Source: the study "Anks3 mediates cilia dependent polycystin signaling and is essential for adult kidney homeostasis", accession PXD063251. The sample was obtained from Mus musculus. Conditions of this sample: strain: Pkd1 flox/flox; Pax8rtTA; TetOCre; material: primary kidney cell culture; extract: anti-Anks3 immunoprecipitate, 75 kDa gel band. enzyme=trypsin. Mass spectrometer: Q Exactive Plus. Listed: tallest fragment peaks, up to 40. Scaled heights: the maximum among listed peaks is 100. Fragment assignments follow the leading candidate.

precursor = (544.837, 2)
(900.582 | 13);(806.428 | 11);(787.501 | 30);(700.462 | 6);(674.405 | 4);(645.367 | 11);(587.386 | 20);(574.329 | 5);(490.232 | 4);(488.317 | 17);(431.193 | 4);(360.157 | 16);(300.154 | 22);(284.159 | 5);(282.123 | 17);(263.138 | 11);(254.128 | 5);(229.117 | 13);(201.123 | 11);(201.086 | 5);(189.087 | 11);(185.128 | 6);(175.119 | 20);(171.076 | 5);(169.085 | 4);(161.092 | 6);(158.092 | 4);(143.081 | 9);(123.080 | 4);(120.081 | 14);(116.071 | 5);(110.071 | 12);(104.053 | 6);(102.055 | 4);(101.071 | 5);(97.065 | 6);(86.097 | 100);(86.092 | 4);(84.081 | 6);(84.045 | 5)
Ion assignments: 86.097 = imm. L/I; 158.092 = y_1-NH3; 161.092 = a_2; 171.076 = b_2-H2O; 175.119 = y_1; 189.087 = b_2; 201.123 = int LS; 284.159 = b_3-H2O; 488.317 = y_4; 587.386 = y_5; 700.462 = y_6; 787.501 = y_7; 900.582 = y_8
Ranking:
1) STLSLVSILR - firm, 99%
PTMs: none
Theoretical neutral mass: 1087.6601 Da
Share of listed intensity explained: 53%
Cleavages seen: 6 of 9
Organism: Mus musculus
Stretches of unproven order: S1-T2, S7-L9